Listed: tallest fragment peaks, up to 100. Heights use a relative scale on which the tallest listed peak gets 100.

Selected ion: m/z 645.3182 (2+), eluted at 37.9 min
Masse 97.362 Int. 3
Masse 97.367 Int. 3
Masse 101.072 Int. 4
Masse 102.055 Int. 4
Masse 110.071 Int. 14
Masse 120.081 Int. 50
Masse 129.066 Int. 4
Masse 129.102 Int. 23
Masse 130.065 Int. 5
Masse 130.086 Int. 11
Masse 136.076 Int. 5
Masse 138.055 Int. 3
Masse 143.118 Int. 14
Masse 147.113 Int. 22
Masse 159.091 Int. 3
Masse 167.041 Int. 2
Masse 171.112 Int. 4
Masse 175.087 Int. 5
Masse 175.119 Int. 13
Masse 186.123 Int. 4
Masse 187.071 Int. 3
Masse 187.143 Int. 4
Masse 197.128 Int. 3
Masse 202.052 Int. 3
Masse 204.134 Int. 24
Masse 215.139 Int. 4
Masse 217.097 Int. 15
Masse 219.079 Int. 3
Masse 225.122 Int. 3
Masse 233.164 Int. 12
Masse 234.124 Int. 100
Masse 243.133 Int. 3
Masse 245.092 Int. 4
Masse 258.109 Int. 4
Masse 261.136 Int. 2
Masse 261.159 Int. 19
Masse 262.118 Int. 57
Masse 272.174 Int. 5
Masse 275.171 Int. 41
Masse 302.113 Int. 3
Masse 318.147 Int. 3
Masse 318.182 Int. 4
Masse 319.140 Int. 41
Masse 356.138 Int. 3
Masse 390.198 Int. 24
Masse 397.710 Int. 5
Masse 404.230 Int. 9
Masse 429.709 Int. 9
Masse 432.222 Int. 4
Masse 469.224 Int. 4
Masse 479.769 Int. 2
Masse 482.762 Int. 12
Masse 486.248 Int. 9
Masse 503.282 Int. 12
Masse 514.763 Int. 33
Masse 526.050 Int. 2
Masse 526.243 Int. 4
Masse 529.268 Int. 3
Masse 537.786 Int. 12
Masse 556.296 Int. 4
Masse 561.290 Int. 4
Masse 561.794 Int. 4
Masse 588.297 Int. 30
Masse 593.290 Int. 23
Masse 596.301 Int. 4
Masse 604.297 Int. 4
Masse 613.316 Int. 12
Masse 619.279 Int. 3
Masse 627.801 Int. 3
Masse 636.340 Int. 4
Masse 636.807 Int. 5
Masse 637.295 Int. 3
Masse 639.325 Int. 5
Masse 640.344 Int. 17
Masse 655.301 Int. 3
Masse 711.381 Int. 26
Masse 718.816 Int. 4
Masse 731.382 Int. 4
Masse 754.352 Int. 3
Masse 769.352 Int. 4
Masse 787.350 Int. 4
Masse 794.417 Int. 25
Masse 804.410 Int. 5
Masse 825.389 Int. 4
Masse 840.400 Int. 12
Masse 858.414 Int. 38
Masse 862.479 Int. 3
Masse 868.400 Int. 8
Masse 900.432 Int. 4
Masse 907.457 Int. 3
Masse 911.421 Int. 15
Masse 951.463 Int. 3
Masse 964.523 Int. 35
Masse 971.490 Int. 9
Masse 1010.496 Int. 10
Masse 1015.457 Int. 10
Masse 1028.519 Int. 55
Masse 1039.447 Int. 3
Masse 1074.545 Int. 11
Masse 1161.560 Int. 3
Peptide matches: {"NFGIM(ox)AHIDAGK": 0.99}
Molecular formula: C56H88N16O17S
Calculated monoisotopic mass: 1288.6234 Da
Matched intensity: 75%
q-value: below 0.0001
Organism: Paracoccus denitrificans
Residues whose order the peaks leave open: none
Ions assigned: {"101.07": "int AG-CO", "110.07": "imm. H", "120.08": "imm. F", "129.07": "int AG", "129.10": "y1-H2O+", "130.09": "y1-NH3+", "143.12": "int GI-CO", "147.11": "y1+", "171.11": "int GI", "186.12": "y2-H2O+", "187.07": "int DA", "204.13": "y2+", "219.08": "int M(ox)A", "234.12": "a2+", "245.09": "b2-NH3+", "262.12": "b2+", "275.17": "y3+", "302.11": "b3-NH3+", "318.15": "int GIM(ox)", "318.18": "int FGI", "319.14": "b3+", "356.14": "int M(ox)AH", "390.20": "y4+", "397.71": "y8-CH4SO++", "404.23": "a4+", "429.71": "y8++", "432.22": "b4+", "469.22": "int IM(ox)AH", "482.76": "y10-CH4SO++", "486.25": "y9++", "503.28": "y5+", "514.76": "y10++", "556.30": "y11-CH4SO++", "588.30": "y11++", "613.32": "prec-CH4SO++", "636.81": "prec-NH3++", "640.34": "y6+", "711.38": "y7+", "769.35": "b7-H2O+", "787.35": "b7+", "794.42": "y8-CH4SO+", "840.40": "y8-H2O+", "858.41": "y8+", "900.43": "b8+", "951.46": "b9-CH4SO+", "964.52": "y10-CH4SO+", "971.49": "y9+", "1015.46": "b9+", "1028.52": "y10+"}

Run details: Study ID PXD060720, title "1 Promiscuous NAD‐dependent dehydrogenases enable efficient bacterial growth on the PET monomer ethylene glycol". Organism(s): Paracoccus denitrificans SD1. The sample: material: cells. The protease used was trypsin. Spectra from Orbitrap Exploris 480, fragmentation method HCD.